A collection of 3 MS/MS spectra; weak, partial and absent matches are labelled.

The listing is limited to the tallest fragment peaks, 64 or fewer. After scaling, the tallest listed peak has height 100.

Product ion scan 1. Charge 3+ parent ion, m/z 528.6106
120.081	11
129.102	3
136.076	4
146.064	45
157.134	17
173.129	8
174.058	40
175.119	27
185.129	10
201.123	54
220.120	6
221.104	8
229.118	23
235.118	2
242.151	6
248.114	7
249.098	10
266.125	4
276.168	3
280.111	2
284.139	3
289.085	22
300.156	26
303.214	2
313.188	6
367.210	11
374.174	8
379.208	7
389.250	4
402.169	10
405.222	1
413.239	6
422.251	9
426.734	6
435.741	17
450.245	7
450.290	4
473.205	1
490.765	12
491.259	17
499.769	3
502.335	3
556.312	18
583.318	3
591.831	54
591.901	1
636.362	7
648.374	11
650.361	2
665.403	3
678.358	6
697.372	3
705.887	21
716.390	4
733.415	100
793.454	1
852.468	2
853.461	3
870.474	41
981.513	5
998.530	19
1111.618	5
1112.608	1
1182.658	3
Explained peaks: imm F = 120.08, a(1) = 146.06, IA-28 internal = 157.13, b(1) = 174.06, y(1) = 175.12, IA internal = 185.13, DI internal = 229.12, HP internal = 235.12, IQ internal = 242.15, QH internal = 266.13, PW internal = 284.14, b(2) = 289.09, DIA internal = 300.16, y(2) = 303.21, AIQ internal = 313.19, y(5)^2+ = 367.21, a(3) = 374.17, IQH internal = 379.21, b(3) = 402.17, DIAI internal = 413.24, y(6)^2+ = 435.74, AIQH internal = 450.25, b(4) = 473.21, y(7)-17^2+ = 491.26, y(7)^2+ = 499.77, y(8)^2+ = 556.31, y(9)-17^2+ = 583.32, y(9)^2+ = 591.83, y(4) = 636.36, y(10)^2+ = 648.37, y(11)-17^2+ = 697.37, y(11)^2+ = 705.89, y(5)-17 = 716.39, y(5) = 733.42, y(6) = 870.47, y(7)-17 = 981.51, y(7) = 998.53, y(8) = 1111.62, y(9) = 1182.66
Best hit: (ac)-MDIAIQHPWFKR
How sure: firm, 99%
Modifications: acetylation on the N-terminus; Error: +1.3 ppm; Matched intensity: 79%; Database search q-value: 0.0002; Measured neutral mass: 1582.810 Da
Likely co-fragmented peptide: SIIGMGTGAGAYILTR/3 at m/z 527.62, with b(2) = 201.12, y(2) = 276.17, y(3) = 389.25, y(4) = 502.34, y(5) = 665.40, y(7) = 793.45

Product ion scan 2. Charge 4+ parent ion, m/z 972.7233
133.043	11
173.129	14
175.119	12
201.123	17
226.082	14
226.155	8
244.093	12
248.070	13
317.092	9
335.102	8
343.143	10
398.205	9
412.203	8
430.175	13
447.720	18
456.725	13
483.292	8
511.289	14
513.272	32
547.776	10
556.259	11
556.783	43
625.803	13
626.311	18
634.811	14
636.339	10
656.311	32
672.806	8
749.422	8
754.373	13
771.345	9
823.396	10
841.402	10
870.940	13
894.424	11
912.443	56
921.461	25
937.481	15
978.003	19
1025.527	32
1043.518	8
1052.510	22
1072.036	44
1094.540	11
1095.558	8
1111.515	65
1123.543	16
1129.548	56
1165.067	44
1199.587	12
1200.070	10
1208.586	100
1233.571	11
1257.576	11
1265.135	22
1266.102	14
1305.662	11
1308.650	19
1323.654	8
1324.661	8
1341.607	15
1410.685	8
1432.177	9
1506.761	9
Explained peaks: imm C(cam) = 133.04, LS-28 internal = 173.13, y(1) = 175.12, LS internal = 201.12, PK internal = 226.16, DQ internal = 244.09, SC(cam) internal = 248.07, SC(cam)S-18 internal = 317.09, SC(cam)S internal = 335.10, PSNV internal = 398.21, a(5) = 483.29, b(5) = 511.29, y(11)^2+ = 556.26, b(6) = 626.31, y(6) = 656.31, b(7) = 754.37, y(7) = 771.35, b(8)-18 = 823.40, b(8) = 841.40, y(17)^2+ = 870.94, b(9)-18 = 894.42, b(9) = 912.44, y(18)^2+ = 921.46, y(19)^2+ = 978.00, b(10) = 1025.53, y(20)^2+ = 1043.52, y(21)^2+ = 1072.04, b(11)-18 = 1094.54, y(11) = 1111.52, y(22)^2+ = 1129.55, y(23)^2+ = 1165.07, y(24)-18^2+ = 1199.59, y(24)-17^2+ = 1200.07, y(24)^2+ = 1208.59, y(25)^2+ = 1265.14, y(26)^2+ = 1308.65, b(13)-18 = 1341.61, y(28)^2+ = 1432.18, y(15) = 1506.76
Best hit: LPSNVDQSALSC(cam)SLSADGMLTFSGPKIPSGVDAGHSER
How sure: fair, 75%
Runners-up: PLSNVDQSALSC(cam)SLSADGMLTFSGPKIPSGVDAGHSER (speculative, 25%)
The peaks leave doubt about the order of one residue pair.
Measured neutral mass: 3886.864 Da

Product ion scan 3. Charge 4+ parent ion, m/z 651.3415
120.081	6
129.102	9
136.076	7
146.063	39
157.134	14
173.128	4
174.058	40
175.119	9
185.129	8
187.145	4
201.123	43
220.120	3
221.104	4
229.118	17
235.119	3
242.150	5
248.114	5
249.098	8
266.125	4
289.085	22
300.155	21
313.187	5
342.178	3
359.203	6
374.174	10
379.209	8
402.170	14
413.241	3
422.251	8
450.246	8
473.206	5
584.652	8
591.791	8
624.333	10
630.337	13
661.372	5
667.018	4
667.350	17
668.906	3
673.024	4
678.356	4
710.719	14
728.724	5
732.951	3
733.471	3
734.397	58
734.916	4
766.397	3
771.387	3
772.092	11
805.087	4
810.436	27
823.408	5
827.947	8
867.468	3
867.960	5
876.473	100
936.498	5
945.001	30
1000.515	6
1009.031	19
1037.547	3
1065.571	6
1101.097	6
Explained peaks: imm F = 120.08, imm Y = 136.08, a(1) = 146.06, IA-28 internal = 157.13, b(1) = 174.06, y(1) = 175.12, IA internal = 185.13, DI-28 internal = 201.12, DI internal = 229.12, HP internal = 235.12, IQ internal = 242.15, QH internal = 266.13, b(2) = 289.09, DIA internal = 300.16, AIQ internal = 313.19, y(3)-17 = 342.18, y(3) = 359.20, a(3) = 374.17, IQH internal = 379.21, b(3) = 402.17, DIAI internal = 413.24, AIQH internal = 450.25, b(4) = 473.21, y(14)^3+ = 584.65, y(15)^3+ = 630.34, y(11)^2+ = 661.37, y(16)^3+ = 673.02, y(17)^3+ = 710.72, y(18)^3+ = 734.40, y(6) = 766.40, y(19)^3+ = 772.09, y(20)^3+ = 810.44, y(7) = 823.41, y(13)^2+ = 827.95, y(14)-18^2+ = 867.47, y(14)-17^2+ = 867.96, y(14)^2+ = 876.47, y(8) = 936.50, y(15)^2+ = 945.00, y(16)-17^2+ = 1000.52, y(16)^2+ = 1009.03, y(9) = 1037.55, y(17)^2+ = 1065.57, y(18)^2+ = 1101.10
Best hit: (ac)-MDIAIQHPWFKRTLGPFYPSR
How sure: firm, 99%
Modifications: acetylation on the N-terminus; Error: +2.1 ppm; Matched intensity: 85%; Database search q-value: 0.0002; Measured neutral mass: 2601.337 Da

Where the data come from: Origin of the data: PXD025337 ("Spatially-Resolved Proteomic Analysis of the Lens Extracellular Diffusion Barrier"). The sample material stems from Bos taurus. The study characterises proteins that may form the extracellular diffusion barrier in the bovine lens. Three regions of the lens cortex, defined by dye penetration, were isolated by laser capture microdissection. Soluble and insoluble protein fractions from each region were compared by quantitative proteomics. Sample conditions: material: lens cortex (laser capture microdissected). Proteolysis: trypsin. Which instrument and fragmentation? Q Exactive Plus and HCD.